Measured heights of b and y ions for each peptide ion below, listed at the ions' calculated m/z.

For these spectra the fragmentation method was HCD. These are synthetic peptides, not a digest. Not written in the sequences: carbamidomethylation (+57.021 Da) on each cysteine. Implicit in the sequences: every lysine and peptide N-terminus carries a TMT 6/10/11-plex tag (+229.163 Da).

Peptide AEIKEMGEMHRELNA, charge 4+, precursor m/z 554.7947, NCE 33
- [673.873, 1000] b8++
- [515.321, 770] b5++
- [709.708, 510] b14+++
- [609.352, 440] b7++
- [739.385, 430] y6+
- [671.694, 410] b13+++
- [633.999, 400] b12+++
- [450.800, 380] b4++
- [580.841, 200] b6++
- [602.326, 140] y5+
- [430.250, 130] b2+
- [370.196, 110] y6++
- [435.716, 100] y7++
- [870.425, 90] y7+
- [590.985, 70] b11+++
- [204.098, 60] y2+
- [538.951, 30] b10+++
- [807.923, 30] b10++
- [1056.489, 30] y9+
- [301.207, 20] b1+
- [999.468, 20] y8+

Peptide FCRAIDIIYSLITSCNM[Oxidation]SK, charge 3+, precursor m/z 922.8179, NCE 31
- [734.895, 1000] b10++
- [791.437, 950] b11++
- [1072.496, 900] y7+
- [496.763, 750] b6++
- [847.979, 590] b12++
- [691.379, 520] b9++
- [971.449, 500] y6+
- [463.308, 440] y2+
- [376.276, 430] y1+
- [609.847, 380] b8++
- [610.343, 370] y3+
- [1185.581, 350] y8+
- [898.503, 310] b13++
- [724.386, 220] y4+
- [1694.950, 180] b12+
- [553.305, 170] b7++
- [536.752, 160] y7++
- [884.417, 140] y5+
- [877.492, 130] b5+
- [1298.665, 130] y9+

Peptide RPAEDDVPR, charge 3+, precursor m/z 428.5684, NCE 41
- [457.232, 1000] b6++
- [371.240, 420] y3+
- [175.119, 400] y1+
- [399.719, 370] b5++
- [272.172, 330] y2+
- [486.267, 190] y4+
- [601.294, 120] y5+
- [898.427, 80] y8+
- [913.458, 80] b6+
- [342.206, 70] b4++
- [193.639, 50] b1++
- [730.337, 50] y6+
- [801.374, 40] y7+
- [386.271, 30] b1+
- [277.684, 20] b3++
- [449.717, 20] y8++
- [506.767, 20] b7++
- [555.293, 20] b8++
- [798.431, 20] b5+

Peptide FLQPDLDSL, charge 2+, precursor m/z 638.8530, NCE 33
- [618.381, 1000] b3+
- [830.461, 440] b5+
- [490.323, 250] b2+
- [219.134, 240] y2+
- [1058.572, 190] b7+
- [943.545, 120] b6+
- [377.239, 90] b1+
- [132.102, 70] y1+
- [659.325, 60] y6+
- [334.161, 30] y3+
- [1145.604, 30] b8+

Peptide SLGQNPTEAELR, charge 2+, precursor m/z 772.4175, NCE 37
- [729.409, 1000] b5+
- [288.203, 930] y2+
- [175.119, 700] y1+
- [317.202, 670] b1+
- [615.366, 490] b4+
- [815.426, 460] y7+
- [488.283, 430] y4+
- [430.286, 320] b2+
- [1114.549, 320] y10+
- [487.308, 280] b3+
- [1056.552, 200] b8+
- [1227.633, 200] y11+
- [1256.632, 200] b10+
- [1057.527, 180] y9+
- [929.469, 160] y8+
- [1127.589, 120] b9+
- [927.510, 90] b7+
- [417.246, 60] y3+
- [617.325, 50] y5+
- [718.373, 50] y6+
- [826.462, 30] b6+
- [408.217, 10] y7++

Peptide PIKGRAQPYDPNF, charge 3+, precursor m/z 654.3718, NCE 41
- [792.967, 1000] b10++
- [166.086, 437] y1+
- [605.395, 333] b7++
- [541.366, 313] b6++
- [280.129, 188] y2+
- [377.182, 167] y3+
- [399.286, 167] b3++
- [505.847, 167] b5++
- [653.922, 146] b8++
- [735.453, 146] b9++
- [440.307, 104] b2+
- [427.797, 83] b4++
- [898.515, 42] b12++

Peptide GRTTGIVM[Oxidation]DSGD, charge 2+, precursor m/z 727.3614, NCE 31
- [588.816, 1000] b9++
- [632.332, 220] b10++
- [660.843, 190] b11++
- [457.785, 170] b7++
- [531.302, 120] b8++
- [408.250, 80] b6++
- [914.562, 80] b7+
- [815.494, 70] b6+
- [278.098, 60] y3+
- [540.161, 60] y5+
- [191.066, 50] y2+
- [393.125, 40] y4+
- [443.293, 40] b2+
- [639.229, 40] y6+
- [134.045, 20] y1+
- [544.340, 20] b3+
- [645.388, 20] b4+
- [702.410, 20] b5+
- [1061.598, 20] b8+
- [1176.624, 10] b9+

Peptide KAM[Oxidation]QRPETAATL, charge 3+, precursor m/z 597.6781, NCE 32
- [779.942, 1000] b10++
- [233.150, 744] y2+
- [830.466, 427] b11++
- [744.424, 390] b9++
- [132.102, 329] y1+
- [545.334, 134] b5++
- [658.381, 73] b7++
- [708.905, 61] b8++
- [294.218, 37] b1++
- [329.736, 37] b2++
- [304.187, 24] y3+
- [403.254, 24] b3++
- [467.283, 24] b4++
- [702.367, 12] y7+